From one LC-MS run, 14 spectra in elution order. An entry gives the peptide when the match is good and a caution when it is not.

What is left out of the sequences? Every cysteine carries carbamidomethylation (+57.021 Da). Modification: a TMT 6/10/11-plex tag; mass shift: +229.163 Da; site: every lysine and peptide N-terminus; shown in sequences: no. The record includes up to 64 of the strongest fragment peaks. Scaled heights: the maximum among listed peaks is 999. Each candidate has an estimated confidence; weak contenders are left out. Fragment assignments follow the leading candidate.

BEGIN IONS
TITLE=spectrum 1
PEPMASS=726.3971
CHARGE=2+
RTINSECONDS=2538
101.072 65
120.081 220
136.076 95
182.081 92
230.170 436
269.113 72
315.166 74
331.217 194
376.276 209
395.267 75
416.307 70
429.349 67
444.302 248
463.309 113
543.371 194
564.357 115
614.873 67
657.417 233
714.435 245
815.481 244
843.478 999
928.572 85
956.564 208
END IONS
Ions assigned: immonium Q (101.072), immonium Y (136.076), y1 (182.081), whole tag (230.170), y2 (269.113), internal VQS (315.166), b1 (331.217), a2 (416.307), b2 (444.302), b3 (543.371), b4 (657.417), b5 (714.435), a6 (815.481), b6 (843.478), a7 (928.572), b7 (956.564)
Match: TIVNGELVQSY
Certainty: 0.99
Close rivals: none
Precursor error: -5.1 ppm
Backbone bonds with an ion: 9 of 10
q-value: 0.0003

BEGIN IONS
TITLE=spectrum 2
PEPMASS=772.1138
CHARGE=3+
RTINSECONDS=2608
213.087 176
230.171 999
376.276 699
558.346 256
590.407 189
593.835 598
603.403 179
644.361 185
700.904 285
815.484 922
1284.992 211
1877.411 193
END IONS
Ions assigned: internal PD (213.087), whole tag (230.171), y1 (376.276), b7²⁺ (593.835), y3 (603.403), b8²⁺ (644.361), b9²⁺ (700.904), y5 (815.484)
Match: GWKPGSDTIVPDVQK
Certainty: 0.90
Close rivals: none
Precursor error: -4.6 ppm
Backbone bonds with an ion: 6 of 14
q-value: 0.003

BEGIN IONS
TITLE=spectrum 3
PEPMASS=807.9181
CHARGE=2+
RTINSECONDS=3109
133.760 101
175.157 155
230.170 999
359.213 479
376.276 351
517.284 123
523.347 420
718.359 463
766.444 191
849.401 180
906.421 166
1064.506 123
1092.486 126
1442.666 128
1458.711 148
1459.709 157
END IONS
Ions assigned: whole tag (230.170), b1 (359.213), y1 (376.276), b3 (517.284), y2 (523.347), b5 (718.359), y4 (766.444), b6 (849.401), b7 (906.421)
Match: EASSNMGWFK
Certainty: 0.99
Close rivals: none
Precursor error: -3.8 ppm
Backbone bonds with an ion: 7 of 9
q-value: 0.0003

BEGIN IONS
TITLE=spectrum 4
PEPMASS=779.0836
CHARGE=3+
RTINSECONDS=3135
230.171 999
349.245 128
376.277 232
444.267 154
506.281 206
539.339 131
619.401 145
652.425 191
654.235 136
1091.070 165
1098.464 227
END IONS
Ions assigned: whole tag (230.171), a1 (349.245), y1 (376.277), b2 (506.281), y2 (539.339), y6²⁺ (619.401), y3 (652.425), b7 (1098.464)
Match: FETTCDDIKDIYK
Certainty: 0.90
Close rivals: none
Precursor error: -4.1 ppm
Backbone bonds with an ion: 5 of 12
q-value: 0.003

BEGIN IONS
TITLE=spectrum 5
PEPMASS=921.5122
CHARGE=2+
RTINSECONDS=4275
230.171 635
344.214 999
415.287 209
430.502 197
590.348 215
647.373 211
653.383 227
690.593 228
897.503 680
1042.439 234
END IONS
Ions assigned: whole tag (230.171), b1 (344.214), a2 (415.287), b3 (590.348), b4 (647.373), y4 (653.383), y6 (897.503)
Match: NVFGVQAPFGGYK
Certainty: 0.90
Close rivals: none
Precursor error: -7.8 ppm
Backbone bonds with an ion: 5 of 12
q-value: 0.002

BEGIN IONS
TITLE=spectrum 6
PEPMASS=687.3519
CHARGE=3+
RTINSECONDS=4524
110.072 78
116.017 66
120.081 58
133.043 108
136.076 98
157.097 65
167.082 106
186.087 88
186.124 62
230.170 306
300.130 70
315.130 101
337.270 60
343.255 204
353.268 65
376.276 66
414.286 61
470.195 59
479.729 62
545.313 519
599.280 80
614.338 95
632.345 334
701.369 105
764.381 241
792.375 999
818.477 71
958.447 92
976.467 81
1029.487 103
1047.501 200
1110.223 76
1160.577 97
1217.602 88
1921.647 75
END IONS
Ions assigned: immonium C(cam) (133.043), internal NA (186.087), whole tag (230.170), internal NAN (300.130), internal AEN (315.130), b1 (343.255), b3 (545.313), b4-H2O (614.338), b4 (632.345), a5 (764.381), b5 (792.375), b7-H2O (958.447), b7 (976.467), b8-H2O (1029.487), b8 (1047.501), b9 (1160.577), b10 (1217.602)
Match: ISDSCPSALGIAENANVL
Certainty: 0.90
Close rivals: none
Precursor error: -5.8 ppm
Backbone bonds with an ion: 8 of 17
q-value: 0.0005

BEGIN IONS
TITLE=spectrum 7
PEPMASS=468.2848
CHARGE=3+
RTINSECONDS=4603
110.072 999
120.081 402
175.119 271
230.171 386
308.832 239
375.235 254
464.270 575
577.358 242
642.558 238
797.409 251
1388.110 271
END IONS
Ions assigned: immonium H (110.072), immonium F (120.081), y1 (175.119), whole tag (230.171), y3 (375.235), b2 (464.270), b3 (577.358)
Match: SFLTLVHSLR at M+1
Certainty: 0.70
Close rivals: none

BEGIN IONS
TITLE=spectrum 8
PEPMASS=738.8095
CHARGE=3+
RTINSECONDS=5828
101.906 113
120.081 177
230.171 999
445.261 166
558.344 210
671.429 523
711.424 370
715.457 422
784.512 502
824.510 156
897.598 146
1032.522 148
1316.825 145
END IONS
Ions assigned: immonium F (120.081), whole tag (230.171), b2 (445.261), b3 (558.344), b4 (671.429), y4 (715.457), b5 (784.512), b6 (897.598), y7 (1316.825)
Match: QSLILLPFKPELK at M+1
Certainty: 0.99
Close rivals: none
Backbone bonds with an ion: 6 of 12
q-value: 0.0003

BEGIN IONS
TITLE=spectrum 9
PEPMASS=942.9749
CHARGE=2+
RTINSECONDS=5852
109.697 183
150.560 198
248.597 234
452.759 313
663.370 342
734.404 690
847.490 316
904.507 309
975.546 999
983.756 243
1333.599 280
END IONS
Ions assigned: b4 (663.370), b5 (734.404), b6 (847.490), b7 (904.507), b8 (975.546)
Match: FQSAAIGALQEASEAY
Certainty: 0.90
Close rivals: none
Precursor error: -6.1 ppm
Backbone bonds with an ion: 5 of 15
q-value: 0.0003

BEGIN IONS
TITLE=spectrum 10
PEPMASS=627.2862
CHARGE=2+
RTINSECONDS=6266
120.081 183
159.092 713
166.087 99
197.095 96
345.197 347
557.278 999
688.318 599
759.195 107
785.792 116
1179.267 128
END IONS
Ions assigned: immonium F (120.081), immonium W (159.092), y1 (166.087), b1 (345.197), b3 (557.278), b4 (688.318)
Match: DPDMVWDF
Certainty: 0.98
Close rivals: none
Precursor error: -4.7 ppm
Backbone bonds with an ion: 4 of 7
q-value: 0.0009

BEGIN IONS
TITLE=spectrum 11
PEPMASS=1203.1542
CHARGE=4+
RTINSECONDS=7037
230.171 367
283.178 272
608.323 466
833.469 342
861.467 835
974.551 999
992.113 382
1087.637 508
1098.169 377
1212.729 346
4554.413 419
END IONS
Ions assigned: whole tag (230.171), b3 (608.323), a6 (833.469), b6 (861.467), b7 (974.551), b8 (1087.637), y9 (1212.729)
Match: SYQGPVLIGSSQGGVNIEDVAAENPDAIVKEPIDIVEGIK at M+1
Certainty: 0.50
Close rivals: none

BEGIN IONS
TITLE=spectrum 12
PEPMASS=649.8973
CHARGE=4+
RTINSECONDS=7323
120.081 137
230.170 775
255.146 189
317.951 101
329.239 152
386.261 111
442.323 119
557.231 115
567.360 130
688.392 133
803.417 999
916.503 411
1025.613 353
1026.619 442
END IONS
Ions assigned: immonium F (120.081), whole tag (230.170), y2-NH3 (255.146), b1 (329.239), b2 (442.323), y5 (567.360), b4 (688.392), b5 (803.417), b6 (916.503), y9 (1025.613), y9 isotope (1026.619)
Match: VLMDDLIALKPTIFPVVPR at M+1
Certainty: 0.90
Close rivals: none
Backbone bonds with an ion: 7 of 18
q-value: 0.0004

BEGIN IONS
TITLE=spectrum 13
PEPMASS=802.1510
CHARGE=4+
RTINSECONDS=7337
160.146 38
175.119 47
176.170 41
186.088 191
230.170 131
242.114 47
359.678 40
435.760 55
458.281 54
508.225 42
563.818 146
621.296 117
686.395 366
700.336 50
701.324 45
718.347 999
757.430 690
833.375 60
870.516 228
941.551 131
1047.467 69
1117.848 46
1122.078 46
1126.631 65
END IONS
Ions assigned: y1 (175.119), internal AN (186.088), whole tag (230.170), internal PGS (242.114), y7²⁺ (359.678), b2 (458.281), y6 (621.296), b4 (686.395), y7-H2O (700.336), y7-NH3 (701.324), y7 (718.347), b5 (757.430), y8 (833.375), b6 (870.516), b7 (941.551), y10 (1047.467), b9 (1126.631)
Match: EVIDAIANAISATEGCSLLDVDPGSSTNR at M+1
Certainty: 0.90
Close rivals: none
Backbone bonds with an ion: 11 of 28
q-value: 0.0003

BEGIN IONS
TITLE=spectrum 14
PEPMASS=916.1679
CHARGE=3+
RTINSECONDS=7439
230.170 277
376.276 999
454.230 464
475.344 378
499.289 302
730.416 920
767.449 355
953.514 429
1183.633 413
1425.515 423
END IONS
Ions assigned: whole tag (230.170), y1 (376.276), internal PGLAD (454.230), y2 (475.344), b4 (730.416), y4 (767.449), y6 (953.514), b9 (1183.633)
Match: LLCNPGLADLIAEAIGEEYVK
Certainty: 0.90
Close rivals: none
Precursor error: -7.6 ppm
Backbone bonds with an ion: 6 of 20
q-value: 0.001

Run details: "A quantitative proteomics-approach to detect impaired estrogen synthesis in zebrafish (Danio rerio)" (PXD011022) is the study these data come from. Organism(s): Danio rerio. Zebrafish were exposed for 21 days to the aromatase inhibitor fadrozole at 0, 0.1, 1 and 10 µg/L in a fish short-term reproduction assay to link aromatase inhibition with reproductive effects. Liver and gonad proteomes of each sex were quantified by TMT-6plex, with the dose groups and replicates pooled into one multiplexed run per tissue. Sample conditions: material: liver; time: 21 days exposure. Digestion of the proteins employed trypsin. Spectra from Q Exactive.